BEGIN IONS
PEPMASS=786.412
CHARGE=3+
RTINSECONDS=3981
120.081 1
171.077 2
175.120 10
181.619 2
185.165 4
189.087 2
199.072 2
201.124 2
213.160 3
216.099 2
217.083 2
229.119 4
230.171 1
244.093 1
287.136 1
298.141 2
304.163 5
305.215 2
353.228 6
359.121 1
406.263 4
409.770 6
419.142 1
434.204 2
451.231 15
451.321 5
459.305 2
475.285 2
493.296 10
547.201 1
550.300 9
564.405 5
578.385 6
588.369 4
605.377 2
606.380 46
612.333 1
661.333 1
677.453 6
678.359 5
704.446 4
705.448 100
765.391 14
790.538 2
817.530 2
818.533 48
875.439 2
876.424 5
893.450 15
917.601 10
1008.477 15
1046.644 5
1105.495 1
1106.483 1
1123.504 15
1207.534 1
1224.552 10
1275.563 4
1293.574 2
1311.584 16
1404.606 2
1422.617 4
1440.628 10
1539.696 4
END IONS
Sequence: (+304.21)-TSLVIVESTDDQSQVFER
Conf.: confident, 99%
Elemental formula: C95[13C]7H166N24[15N]2O37; Calculated mass: 2356.2083 Da; Explained intensity: 91%; Bond coverage: 17 of 17; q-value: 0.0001; Protein match: Ankyrin-2 (Ank2, Q8C8R3); Position in protein: 3785-3802; Organism: Mus musculus; Observed mass: 2356.214 Da; Order not shown by the fragments: none
Ions assigned: imm. F (120.081), internal ST-H2O (171.077), y1 (175.120), internal LV-CO (185.165), internal ST (189.087), internal ES-H2O (199.072), internal SL (201.124), internal LV (213.160), internal QS (216.099), internal ES (217.083), internal VE (229.119), internal DQ (244.093), y2-NH3 (287.136), y2 (304.163), cleaved tag (305.215), internal DDQ (359.121), b1 (406.263), internal STDD (419.142), y3-NH3 (434.204), y3 (451.231), b2-H2O (475.285), b2 (493.296), y4 (550.300), a3 (578.385), b3-H2O (588.369), b3 (606.380), y5-NH3 (661.333), a4 (677.453), y5 (678.359), b4 (705.448), y6 (765.391), a5 (790.538), b5 (818.533), y7-H2O (875.439), y15^2 (876.424), y7 (893.450), b6 (917.601), y8 (1008.477), b7 (1046.644), y9-H2O (1105.495), y9-NH3 (1106.483), y9 (1123.504), y10-NH3 (1207.534), y10 (1224.552), y11-H2O (1293.574), y11 (1311.584), y12-H2O (1422.617), y12 (1440.628), y13 (1539.696)

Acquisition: Species of origin: Mus musculus. Conditions of this sample: strain: C57BL/6J; material: substantia nigra; extract: phosphopeptide enrichment (Fe-NTA); method: TMTpro multiplex, Orbitrap LC-MS/MS; mixed conditions: alpha-synuclein monomer or preformed fibril injection, normoxia (21% oxygen) or hypoxia (11% oxygen). Peptides were generated by digestion with trypsin. Precursor fragmentation: HCD.